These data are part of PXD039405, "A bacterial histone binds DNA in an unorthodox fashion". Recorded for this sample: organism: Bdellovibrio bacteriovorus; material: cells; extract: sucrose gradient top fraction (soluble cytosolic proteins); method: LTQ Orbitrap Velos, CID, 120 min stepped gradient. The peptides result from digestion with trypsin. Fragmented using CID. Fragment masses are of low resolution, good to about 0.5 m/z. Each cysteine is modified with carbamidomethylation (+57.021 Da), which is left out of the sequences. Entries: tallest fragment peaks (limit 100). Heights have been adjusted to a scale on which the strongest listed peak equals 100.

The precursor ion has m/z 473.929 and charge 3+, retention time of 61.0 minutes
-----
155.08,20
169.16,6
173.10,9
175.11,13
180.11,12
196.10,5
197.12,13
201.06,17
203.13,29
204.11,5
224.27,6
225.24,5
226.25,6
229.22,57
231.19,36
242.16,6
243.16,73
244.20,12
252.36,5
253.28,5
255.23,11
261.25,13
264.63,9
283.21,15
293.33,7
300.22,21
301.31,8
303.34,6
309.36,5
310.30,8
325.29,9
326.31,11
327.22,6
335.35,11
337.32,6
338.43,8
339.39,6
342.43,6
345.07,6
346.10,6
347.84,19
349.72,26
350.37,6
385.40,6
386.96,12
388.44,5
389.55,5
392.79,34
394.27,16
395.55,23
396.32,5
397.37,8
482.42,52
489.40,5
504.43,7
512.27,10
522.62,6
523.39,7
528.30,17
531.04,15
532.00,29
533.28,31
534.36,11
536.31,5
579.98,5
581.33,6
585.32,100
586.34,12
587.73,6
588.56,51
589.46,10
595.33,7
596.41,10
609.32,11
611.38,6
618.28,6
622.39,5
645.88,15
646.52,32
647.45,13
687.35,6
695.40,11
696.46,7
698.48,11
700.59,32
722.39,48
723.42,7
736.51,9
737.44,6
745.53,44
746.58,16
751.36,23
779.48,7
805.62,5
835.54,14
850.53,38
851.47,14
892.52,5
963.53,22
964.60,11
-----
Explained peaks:
- 585.32: y6
- 229.22: y4^2+
- 482.42: b10^2+
- 722.39: b7
- 349.72: y7^2+
- 963.53: b10
- 528.30: y5
- 531.04: b11^2+
- 835.54: b8
- 175.11: y1
- 586.34: y6 13C
- 698.48: y7
- 609.32: b6
- 964.60: b10 13C
- 264.63: y5^2+
- 723.42: b7 13C
- 892.52: b9
Call: GVEHSVILGAPGQR (prob. 0.99)
Modifications: none | Molecular formula: C61H102N20O19 | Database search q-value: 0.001